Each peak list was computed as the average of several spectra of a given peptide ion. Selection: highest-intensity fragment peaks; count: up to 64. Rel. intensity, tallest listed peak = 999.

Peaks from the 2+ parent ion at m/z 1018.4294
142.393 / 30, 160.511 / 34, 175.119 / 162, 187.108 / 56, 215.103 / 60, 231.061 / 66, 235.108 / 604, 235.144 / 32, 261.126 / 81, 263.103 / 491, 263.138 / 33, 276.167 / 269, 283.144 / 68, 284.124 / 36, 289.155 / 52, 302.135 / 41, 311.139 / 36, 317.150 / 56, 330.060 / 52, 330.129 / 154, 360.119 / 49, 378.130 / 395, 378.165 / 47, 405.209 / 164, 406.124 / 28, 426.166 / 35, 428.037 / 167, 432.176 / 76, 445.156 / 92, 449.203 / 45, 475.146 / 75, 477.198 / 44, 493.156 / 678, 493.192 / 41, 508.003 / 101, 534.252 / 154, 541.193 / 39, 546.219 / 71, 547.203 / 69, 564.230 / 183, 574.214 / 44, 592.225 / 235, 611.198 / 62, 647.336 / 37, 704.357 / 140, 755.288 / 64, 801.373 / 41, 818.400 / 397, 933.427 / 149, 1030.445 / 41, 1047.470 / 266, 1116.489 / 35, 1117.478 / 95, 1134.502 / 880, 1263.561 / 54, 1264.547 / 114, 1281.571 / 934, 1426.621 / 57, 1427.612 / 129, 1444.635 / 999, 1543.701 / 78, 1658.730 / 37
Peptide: DFDDVYFSNDNGLEETR
Match confidence: firm, 99%
Lower-ranked matches: -
Modified residues: none
Formula: C87H122N22O35
Theoretical neutral mass: 2034.8443 Da
Matched intensity: 88%
Cleavages seen: 15 of 16
Source protein: tRNA 5-methylaminomethyl-2-thiouridine biosynthesis bifunctional protein MnmC (mnmC, P77182)
Interpreted peaks:
175.119 y1+
187.108 int DV-CO
215.103 int DV
231.061 int DD
235.108 a2+
235.144 int VY-CO
263.103 b2+
263.138 int VY
276.167 y2+
283.144 int YF-CO
311.139 int YF
330.129 int DDV
360.119 b3-H2O+
378.130 b3+
378.165 int DVY
405.209 y3+
475.146 b4-H2O+
477.198 int FDDV
493.156 b4+
493.192 int DDVY
534.252 y4+
564.230 a5+
574.214 b5-H2O+
592.225 b5+
647.336 y5+
704.357 y6+
755.288 b6+
801.373 y7-NH3+
818.400 y7+
933.427 y8+
1030.445 y9-NH3+
1047.470 y9+
1116.489 y10-H2O+
1117.478 y10-NH3+
1134.502 y10+
1263.561 y11-H2O+
1264.547 y11-NH3+
1281.571 y11+
1426.621 y12-H2O+
1427.612 y12-NH3+
1444.635 y12+
1543.701 y13+
1658.730 y14+

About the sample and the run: This sample is of Escherichia coli origin. Fragmentation | HCD.